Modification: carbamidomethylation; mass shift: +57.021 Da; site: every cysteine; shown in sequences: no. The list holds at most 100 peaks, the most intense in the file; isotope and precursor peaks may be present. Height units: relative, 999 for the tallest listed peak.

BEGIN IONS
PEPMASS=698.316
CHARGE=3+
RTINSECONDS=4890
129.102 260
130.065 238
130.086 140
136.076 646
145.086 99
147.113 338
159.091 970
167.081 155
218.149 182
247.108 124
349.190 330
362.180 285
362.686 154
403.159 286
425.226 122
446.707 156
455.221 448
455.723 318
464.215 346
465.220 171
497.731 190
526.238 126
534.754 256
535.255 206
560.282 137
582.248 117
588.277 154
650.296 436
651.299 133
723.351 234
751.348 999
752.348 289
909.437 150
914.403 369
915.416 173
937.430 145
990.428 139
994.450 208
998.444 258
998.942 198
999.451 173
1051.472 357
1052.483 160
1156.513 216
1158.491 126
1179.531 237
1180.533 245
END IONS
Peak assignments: y1+ +K 147.113; y2+ +A 218.149; y3+ +M 349.190; y4+ +D 464.215; y5+ +W 650.296; y7+ +YT 914.403; y10+ +GGQ 1156.513; y16++ 998.444; b4+ 425.226; b6+ +YY 751.348; b7+ +W 937.430; b8+ +G 994.450; b8++ 497.731; b9+ +G 1051.472; b9++ 526.238; b10+ +Q 1179.531; y1-H2O+ 129.102; y1-NH3+ 130.086; a6+ 723.351; a7+ 909.437; int. TWD 403.159; Imm-Y 136.076; Imm-W 159.091; y4+ isotope 465.220; y5+ isotope 651.299; b6+ isotope 752.348; y16++ isotope 998.942; y16++ 2nd isotope 999.451; b9+ isotope 1052.483; b10+ isotope 1180.533
Possible identities:
1. PNGRYYWGGQYTWDMAK (very high, 99%)
Formula: C97H129N25O26S
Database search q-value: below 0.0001
Protein: Fibrinogen beta chain (FGB, P02675)
Protein's organism: Homo sapiens
Measured neutral mass: 2091.926 Da
Peptide ends: one end was not made by the enzyme

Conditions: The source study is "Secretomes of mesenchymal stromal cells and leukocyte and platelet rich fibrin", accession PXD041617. The sample derives from Homo sapiens. Sample details: material: L-PRF conditioned medium; extract: conditioned medium, 3 kDa ultrafiltration. Digestion protease: trypsin. Setup: LTQ Orbitrap Elite, HCD.